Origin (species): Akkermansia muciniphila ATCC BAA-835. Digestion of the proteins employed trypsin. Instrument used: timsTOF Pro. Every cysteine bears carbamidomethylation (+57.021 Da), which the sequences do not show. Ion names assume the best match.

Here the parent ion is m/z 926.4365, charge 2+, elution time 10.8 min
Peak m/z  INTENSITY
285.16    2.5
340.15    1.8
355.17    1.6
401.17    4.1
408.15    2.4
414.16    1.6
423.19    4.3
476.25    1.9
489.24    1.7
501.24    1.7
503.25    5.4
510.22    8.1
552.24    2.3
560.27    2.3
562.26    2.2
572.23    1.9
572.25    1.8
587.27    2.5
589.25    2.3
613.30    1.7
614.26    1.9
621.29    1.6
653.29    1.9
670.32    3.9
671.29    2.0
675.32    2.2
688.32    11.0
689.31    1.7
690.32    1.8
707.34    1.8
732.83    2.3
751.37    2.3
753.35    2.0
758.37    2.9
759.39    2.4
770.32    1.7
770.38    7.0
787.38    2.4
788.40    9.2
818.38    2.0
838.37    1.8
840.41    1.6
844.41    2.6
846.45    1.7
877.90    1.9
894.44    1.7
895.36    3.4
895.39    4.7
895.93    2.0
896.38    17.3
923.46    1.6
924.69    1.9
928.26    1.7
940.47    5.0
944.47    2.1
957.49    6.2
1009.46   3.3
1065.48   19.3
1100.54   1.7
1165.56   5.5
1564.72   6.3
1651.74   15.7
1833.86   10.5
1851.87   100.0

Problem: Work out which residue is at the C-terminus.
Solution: Lysine [K].

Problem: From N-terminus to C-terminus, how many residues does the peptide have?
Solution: 18 residues long.

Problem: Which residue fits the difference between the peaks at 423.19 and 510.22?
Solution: The residue matching the gap of 87.03 is serine (S), residue mass 87.03.

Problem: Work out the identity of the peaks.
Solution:
* 423.19 = y3
* 510.22 = y4
* 838.37 = y7
* 895.39 = y8
* 1065.48 = y10
* 675.32 = y13(2+)
* 1564.72 = y15
* 1651.74 = y16
* 503.25 = b5
* 560.27 = b6
* 688.32 = b7
* 787.38 = b8
* 844.41 = b9
* 957.49 = b10
* 944.47 = y9-CH4SO
* 670.32 = b7-H2O
* 671.29 = b7-NH3
* 770.38 = b8-NH3
* 940.47 = b10-NH3
* 894.44 = precursor-CH4SO(2+)
* 1851.87 = precursor
* 285.16 = int GQV

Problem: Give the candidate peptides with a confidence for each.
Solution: {"VTSTNGQVGIGDNVSM[Oxidation]EK": "99%"}

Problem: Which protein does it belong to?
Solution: Outer membrane autotransporter barrel domain protein (Amuc_0687, B2UPY9), residues 149 to 166.

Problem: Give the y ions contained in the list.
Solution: y3, y4, y7, y8, y10, y13, y15 and y16.